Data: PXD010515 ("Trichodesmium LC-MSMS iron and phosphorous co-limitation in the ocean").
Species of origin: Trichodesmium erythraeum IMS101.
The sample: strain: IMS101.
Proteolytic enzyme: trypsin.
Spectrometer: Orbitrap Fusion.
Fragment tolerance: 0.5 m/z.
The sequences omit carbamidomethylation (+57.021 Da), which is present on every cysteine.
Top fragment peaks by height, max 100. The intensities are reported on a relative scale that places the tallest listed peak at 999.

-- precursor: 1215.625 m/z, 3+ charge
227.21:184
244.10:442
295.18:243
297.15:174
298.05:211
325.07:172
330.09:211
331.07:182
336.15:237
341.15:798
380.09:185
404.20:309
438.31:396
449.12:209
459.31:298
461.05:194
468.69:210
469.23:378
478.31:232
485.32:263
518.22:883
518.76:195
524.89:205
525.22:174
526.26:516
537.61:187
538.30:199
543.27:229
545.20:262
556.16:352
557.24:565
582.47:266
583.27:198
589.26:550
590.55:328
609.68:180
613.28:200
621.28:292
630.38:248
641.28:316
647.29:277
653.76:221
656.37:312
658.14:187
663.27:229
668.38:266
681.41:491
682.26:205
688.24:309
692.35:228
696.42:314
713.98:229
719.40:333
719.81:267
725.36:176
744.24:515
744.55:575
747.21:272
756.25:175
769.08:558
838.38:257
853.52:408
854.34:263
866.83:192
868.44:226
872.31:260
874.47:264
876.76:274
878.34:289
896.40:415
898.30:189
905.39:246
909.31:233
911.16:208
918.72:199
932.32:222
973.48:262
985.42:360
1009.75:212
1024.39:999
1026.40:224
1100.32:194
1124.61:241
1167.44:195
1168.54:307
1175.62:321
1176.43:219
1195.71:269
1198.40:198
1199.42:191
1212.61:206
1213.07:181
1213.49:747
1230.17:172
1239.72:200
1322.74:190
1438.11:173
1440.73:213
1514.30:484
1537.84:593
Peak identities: 227.21: b2; 341.15: b3; 404.20: y3; 438.31: b4; 518.22: y4; 681.41: y5; 682.26: y5 13C; 719.81: y12^2; 868.44: a8; 896.40: b8; 909.31: y7; 1024.39: y8; 1175.62: b11-18; 1176.43: b11-18 13C; 1537.84: y13
Candidate sequences:
1. IINPIEESPTVTQELSENIVLTTVDDLYNWAK (prob. 0.90)
Modifications: none
Molecular formula: C163H258N38O56
Matched intensity: 22%
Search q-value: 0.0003
Protein match: NAD(P)H-quinone oxidoreductase subunit K (ndhK, Q10YT4)
Species: Trichodesmium erythraeum
Precursor neutral mass: 3643.853 Da
Order not shown by the fragments: I5-S8, P9-I19, L21-V24, D26-L27, W30-K32